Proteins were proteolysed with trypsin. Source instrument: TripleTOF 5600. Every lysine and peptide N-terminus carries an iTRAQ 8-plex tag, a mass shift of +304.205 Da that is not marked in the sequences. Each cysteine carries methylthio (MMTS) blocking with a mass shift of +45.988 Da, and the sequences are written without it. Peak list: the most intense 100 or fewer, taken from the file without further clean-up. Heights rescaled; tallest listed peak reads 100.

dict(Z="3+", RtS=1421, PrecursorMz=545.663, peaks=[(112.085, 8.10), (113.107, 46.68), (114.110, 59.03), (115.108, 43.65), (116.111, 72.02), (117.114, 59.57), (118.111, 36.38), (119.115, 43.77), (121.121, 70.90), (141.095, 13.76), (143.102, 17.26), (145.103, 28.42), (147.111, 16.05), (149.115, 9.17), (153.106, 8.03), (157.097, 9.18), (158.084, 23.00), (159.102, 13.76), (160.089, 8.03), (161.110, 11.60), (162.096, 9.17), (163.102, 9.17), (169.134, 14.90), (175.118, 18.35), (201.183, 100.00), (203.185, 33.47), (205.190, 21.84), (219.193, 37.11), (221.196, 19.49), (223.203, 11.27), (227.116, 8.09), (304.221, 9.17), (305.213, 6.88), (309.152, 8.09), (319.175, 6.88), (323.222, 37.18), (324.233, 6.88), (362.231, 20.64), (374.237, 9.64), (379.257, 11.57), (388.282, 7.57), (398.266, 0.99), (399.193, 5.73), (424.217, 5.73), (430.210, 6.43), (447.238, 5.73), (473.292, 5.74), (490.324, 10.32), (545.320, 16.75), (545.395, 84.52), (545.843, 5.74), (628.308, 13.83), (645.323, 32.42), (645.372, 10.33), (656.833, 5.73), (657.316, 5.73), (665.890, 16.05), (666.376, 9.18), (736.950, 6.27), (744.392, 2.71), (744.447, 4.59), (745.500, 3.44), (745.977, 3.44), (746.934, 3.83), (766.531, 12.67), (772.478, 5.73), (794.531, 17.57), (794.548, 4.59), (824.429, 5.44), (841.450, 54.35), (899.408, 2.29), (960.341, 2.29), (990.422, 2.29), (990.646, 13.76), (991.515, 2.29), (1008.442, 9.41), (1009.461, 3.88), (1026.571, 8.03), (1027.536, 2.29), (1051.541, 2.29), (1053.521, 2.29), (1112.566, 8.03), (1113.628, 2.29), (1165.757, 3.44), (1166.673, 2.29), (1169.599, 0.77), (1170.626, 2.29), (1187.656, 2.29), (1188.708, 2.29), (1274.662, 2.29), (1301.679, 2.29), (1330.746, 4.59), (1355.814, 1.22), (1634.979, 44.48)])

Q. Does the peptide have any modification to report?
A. No reportable modification.

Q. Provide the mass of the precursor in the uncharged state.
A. 1633.967 Da, where the mass equals 3 times (m/z − 1.00728).

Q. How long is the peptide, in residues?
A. Its length is 10 residues.

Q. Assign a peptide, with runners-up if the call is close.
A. GKPVPTQGSR [99%]

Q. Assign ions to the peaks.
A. 113.107: tag reporter; 114.110: tag reporter; 115.108: tag reporter; 116.111: tag reporter; 117.114: tag reporter; 118.111: tag reporter; 119.115: tag reporter; 121.121: tag reporter; 160.089: y3^2+; 175.118: y1; 305.213: intact tag; 319.175: y3; 362.231: b1; 430.210: y4-NH3; 447.238: y4; 628.308: y6-NH3; 645.323: y6; 744.392: y7; 766.531: a2; 794.531: b2; 824.429: y8-NH3; 841.450: y8; 990.646: b4; 1355.814: b8-H2O; 1634.979: p

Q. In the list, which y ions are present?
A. y1, y3, y4, y6, y7 and y8.

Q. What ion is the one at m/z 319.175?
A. m/z 319.175: y3, the last 3 residues (GSR), charge 1+.